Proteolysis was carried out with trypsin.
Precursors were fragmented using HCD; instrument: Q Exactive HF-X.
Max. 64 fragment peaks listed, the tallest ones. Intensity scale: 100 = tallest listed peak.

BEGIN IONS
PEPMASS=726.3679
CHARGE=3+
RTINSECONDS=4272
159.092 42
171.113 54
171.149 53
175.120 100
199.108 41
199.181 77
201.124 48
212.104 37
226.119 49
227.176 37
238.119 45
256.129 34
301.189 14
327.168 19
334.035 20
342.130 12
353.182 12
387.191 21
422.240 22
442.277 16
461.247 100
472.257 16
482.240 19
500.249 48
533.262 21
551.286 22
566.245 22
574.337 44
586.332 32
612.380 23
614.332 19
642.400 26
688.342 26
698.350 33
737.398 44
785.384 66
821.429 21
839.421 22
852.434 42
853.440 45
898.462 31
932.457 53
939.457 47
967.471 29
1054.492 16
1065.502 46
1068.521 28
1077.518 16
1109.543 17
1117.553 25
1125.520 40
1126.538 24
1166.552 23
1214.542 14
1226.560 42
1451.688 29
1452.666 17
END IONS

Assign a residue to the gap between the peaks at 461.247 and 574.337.
Observed 113.090, residue mass 113.084, matched to leucine or isoleucine (L/I).

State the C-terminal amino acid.
R, arginine.

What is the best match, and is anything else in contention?
  ILPSAPFPQTGESDYLGTQR 99%

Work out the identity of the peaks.
175.120 (y1); 461.247 (y4); 574.337 (y5); 737.398 (y6); 852.434 (y7); 939.457 (y8); 1125.520 (y10); 1226.560 (y11); 1451.688 (y13); 227.176 (b2); 387.191 (y3-NH3); 199.181 (a2); 238.119 (int(PSA-H2O)); 256.129 (int(PSA)); 327.168 (int(PQT)); 353.182 (int(PSAP)); 500.249 (int(PSAPF)); 853.440 (y7 13C)